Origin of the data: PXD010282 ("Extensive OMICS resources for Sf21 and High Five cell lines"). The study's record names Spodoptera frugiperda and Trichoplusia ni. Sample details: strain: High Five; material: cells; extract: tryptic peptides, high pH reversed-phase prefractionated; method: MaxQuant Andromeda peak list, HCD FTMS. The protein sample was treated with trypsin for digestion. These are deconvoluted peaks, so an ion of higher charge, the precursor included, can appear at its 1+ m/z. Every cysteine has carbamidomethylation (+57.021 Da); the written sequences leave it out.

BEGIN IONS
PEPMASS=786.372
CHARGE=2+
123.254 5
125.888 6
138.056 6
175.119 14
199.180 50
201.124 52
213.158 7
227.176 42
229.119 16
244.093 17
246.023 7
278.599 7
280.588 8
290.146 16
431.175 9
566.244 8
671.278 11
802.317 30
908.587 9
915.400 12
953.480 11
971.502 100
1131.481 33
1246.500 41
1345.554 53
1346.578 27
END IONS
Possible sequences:
- IIVDSEIMHEDDR - 0.99
Calculated monoisotopic mass: 1570.7297 Da
Share of listed intensity explained: 55%
Fragment annotation: 175.119: y(1), 199.180: a(2), 213.158: int(IV), 227.176: b(2), 290.146: y(2), 431.175: int(VDSE), 566.244: y(9)²⁺, 671.278: y(5), 802.317: y(6), 915.400: y(7), 1131.481: y(9), 1246.500: y(10), 1345.554: y(11)